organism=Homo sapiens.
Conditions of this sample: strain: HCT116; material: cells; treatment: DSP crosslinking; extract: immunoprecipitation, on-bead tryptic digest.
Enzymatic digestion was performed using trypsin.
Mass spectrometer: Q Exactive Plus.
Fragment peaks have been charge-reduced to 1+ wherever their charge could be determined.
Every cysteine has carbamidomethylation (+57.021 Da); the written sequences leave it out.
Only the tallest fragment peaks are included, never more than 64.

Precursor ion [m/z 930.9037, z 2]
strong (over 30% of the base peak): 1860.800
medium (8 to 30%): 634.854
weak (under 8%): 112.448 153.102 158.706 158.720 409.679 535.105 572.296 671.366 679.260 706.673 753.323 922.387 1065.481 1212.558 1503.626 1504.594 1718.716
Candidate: AASQCMFCAYVCHKK - 90%
Modified residues: only the fixed ones
Formula: C78H121N23O22S4
Monoisotopic mass: 1859.7939 Da
Mass error: -0.6 ppm
Explained intensity: 81%
Protein's organism: Homo sapiens
Precursor neutral mass: 1859.793 Da
Explained peaks:
* 572.296 = y4
* 671.366 = y5
* 1065.481 = y8
* 1212.558 = y9
* 1503.626 = y11
* 1718.716 = y13
* 922.387 = parent-NH3^2
* 1860.800 = parent